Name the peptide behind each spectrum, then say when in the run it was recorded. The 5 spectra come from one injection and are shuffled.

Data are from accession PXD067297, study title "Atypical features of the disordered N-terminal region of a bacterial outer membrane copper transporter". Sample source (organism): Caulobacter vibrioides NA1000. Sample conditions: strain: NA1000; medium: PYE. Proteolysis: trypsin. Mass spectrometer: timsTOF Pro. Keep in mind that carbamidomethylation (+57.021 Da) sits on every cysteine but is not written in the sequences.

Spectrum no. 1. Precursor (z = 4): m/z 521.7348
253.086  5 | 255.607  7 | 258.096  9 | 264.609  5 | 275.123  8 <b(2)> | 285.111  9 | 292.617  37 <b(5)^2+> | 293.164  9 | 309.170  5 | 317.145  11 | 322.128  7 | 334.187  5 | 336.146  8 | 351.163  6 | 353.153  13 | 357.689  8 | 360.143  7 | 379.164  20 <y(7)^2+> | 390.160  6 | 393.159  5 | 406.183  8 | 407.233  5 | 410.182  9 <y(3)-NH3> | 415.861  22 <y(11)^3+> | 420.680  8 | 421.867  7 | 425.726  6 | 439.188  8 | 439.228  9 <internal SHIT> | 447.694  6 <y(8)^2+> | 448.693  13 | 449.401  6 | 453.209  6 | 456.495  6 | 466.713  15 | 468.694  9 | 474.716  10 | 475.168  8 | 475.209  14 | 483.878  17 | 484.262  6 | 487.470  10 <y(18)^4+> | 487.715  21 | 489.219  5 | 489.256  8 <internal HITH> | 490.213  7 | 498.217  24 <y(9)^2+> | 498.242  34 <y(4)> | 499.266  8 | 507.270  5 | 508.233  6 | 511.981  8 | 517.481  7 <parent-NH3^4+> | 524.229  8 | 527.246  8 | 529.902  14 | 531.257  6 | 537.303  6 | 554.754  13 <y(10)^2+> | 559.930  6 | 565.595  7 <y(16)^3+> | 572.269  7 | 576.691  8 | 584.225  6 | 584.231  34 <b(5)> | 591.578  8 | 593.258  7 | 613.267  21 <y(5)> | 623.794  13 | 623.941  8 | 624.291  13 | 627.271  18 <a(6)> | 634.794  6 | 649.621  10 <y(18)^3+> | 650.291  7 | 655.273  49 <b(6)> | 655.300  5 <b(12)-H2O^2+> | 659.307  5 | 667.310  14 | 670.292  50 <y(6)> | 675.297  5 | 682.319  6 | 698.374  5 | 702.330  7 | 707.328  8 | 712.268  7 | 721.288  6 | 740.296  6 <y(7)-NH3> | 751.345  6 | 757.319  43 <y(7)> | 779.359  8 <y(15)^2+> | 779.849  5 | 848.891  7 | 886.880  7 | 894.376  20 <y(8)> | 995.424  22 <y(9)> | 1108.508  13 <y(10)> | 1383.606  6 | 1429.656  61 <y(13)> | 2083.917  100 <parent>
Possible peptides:
#1 HHDHGAPSHITHSGDAHDR (confidence 0.99)
RT: 9.6 min

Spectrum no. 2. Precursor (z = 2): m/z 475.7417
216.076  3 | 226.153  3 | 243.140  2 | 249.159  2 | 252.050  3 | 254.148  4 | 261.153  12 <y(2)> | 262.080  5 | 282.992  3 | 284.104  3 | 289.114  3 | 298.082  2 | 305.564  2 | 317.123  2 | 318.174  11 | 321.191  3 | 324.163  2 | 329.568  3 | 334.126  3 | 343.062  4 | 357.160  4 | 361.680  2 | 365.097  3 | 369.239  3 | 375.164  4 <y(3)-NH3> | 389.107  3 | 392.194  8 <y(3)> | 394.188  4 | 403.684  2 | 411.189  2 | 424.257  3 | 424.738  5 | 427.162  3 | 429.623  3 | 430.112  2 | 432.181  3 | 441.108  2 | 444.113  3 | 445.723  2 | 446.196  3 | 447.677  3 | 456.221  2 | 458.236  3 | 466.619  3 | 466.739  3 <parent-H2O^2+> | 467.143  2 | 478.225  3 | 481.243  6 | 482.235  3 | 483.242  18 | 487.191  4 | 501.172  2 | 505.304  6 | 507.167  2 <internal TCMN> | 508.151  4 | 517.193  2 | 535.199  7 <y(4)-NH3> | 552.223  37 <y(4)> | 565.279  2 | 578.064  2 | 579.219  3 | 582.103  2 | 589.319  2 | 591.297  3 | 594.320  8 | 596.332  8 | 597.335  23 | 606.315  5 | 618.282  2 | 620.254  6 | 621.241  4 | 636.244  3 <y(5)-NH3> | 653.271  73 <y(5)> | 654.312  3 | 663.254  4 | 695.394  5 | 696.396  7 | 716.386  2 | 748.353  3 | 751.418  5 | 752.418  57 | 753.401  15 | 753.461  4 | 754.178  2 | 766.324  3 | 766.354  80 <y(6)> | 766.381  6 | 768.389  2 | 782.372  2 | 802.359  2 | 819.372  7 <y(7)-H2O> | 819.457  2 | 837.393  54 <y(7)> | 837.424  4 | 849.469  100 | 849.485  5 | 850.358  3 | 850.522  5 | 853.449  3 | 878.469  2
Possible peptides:
#1 LALTCMNK (confidence 0.99)
RT: 24.9 min

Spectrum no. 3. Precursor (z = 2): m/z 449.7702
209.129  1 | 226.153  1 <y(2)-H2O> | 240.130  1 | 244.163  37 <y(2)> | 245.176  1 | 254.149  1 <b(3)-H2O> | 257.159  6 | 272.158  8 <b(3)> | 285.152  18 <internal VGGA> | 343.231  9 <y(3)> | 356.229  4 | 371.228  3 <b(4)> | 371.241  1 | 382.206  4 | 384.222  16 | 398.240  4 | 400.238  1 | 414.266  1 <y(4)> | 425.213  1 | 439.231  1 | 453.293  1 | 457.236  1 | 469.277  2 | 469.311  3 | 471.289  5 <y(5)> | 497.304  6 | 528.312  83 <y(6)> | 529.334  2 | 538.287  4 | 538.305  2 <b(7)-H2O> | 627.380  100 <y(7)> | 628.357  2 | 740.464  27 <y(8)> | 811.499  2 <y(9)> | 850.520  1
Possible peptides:
#1 SAIVGGAVPK (confidence 0.99)
RT: 22.5 min

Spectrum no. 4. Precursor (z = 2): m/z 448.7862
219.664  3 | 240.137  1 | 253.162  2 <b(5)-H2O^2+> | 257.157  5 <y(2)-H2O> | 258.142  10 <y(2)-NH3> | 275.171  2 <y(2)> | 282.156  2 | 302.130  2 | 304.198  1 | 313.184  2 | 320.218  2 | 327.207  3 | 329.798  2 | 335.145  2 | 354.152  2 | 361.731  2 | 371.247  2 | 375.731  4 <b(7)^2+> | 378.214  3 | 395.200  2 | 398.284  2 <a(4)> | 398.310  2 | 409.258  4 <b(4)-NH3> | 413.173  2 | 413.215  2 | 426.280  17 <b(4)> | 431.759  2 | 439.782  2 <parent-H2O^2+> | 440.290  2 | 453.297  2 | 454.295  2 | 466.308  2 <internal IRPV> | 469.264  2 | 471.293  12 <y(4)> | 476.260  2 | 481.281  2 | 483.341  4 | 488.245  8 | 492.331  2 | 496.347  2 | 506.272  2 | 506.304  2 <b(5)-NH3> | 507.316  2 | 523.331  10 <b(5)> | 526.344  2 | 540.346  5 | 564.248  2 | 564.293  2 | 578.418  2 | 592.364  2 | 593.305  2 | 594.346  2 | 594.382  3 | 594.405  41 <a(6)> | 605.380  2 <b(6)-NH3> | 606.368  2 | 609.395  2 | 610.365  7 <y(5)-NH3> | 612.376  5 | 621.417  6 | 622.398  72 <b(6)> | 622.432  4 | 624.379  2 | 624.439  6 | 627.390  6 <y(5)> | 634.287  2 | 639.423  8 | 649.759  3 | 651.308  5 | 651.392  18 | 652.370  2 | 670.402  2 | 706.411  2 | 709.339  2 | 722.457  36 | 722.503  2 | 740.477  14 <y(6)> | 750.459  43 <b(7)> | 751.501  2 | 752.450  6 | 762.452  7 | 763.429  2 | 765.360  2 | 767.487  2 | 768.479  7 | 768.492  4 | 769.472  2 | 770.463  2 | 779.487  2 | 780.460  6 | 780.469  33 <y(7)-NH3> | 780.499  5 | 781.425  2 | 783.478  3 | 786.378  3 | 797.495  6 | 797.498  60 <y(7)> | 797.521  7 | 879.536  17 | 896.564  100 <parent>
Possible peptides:
#1 VGIRPVQK (confidence 0.99)
RT: 21.0 min

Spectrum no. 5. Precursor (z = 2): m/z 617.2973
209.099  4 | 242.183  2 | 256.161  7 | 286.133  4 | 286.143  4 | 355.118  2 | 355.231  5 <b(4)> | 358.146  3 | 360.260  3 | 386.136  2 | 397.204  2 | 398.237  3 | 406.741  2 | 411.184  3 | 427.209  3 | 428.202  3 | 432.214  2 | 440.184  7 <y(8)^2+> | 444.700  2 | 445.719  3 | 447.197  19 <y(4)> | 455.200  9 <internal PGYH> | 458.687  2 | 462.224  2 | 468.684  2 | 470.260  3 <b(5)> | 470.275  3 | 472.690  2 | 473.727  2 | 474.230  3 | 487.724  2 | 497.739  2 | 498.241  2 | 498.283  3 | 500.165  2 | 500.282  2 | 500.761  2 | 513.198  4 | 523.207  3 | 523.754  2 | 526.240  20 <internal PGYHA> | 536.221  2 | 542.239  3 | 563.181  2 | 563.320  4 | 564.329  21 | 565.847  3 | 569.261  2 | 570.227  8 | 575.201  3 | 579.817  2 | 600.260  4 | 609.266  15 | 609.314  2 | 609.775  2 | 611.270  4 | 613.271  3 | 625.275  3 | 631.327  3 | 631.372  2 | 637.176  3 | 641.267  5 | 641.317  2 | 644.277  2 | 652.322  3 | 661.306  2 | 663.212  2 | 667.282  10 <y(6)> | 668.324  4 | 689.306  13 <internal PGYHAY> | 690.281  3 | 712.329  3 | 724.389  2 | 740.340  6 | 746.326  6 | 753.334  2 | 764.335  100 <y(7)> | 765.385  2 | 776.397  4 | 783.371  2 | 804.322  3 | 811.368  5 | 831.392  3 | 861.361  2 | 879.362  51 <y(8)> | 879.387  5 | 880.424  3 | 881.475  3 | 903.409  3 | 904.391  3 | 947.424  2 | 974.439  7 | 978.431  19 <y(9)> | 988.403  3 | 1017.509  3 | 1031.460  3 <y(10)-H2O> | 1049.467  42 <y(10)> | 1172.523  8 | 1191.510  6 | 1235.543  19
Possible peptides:
#1 AIAVDPGYHAYG (confidence 0.99)
RT: 26.7 min